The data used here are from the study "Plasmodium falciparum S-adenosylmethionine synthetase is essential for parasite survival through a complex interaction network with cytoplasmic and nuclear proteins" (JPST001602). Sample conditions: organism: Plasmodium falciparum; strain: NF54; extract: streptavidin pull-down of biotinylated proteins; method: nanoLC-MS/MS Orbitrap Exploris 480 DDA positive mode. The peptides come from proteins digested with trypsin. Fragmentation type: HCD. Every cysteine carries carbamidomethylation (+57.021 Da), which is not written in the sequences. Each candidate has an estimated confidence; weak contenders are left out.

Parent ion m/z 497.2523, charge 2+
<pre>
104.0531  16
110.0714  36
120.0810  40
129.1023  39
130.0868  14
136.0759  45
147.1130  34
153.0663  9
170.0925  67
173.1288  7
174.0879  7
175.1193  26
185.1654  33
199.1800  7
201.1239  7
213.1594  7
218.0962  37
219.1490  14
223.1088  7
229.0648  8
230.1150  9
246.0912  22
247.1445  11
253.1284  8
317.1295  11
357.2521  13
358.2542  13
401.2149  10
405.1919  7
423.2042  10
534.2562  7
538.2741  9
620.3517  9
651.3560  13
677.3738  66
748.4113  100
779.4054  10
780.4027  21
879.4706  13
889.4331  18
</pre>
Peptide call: NMAGGFLQR (0.98)
Modified residues: none
Chemical formula: C42H68N14O12S
Precursor mass error: +3.9 ppm
Intensity explained: 40%
Backbone bonds with an ion: 4 of 8
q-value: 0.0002
Termini: one end was not made by the enzyme
Explained peaks: 175.1193 is y1, 620.3517 is y5, 677.3738 is y6, 748.4113 is y7, 246.0912 is b2, 317.1295 is b3, 229.0648 is b2-NH3, 218.0962 is a2, 104.0531 is Imm-M, 120.0810 is Imm-F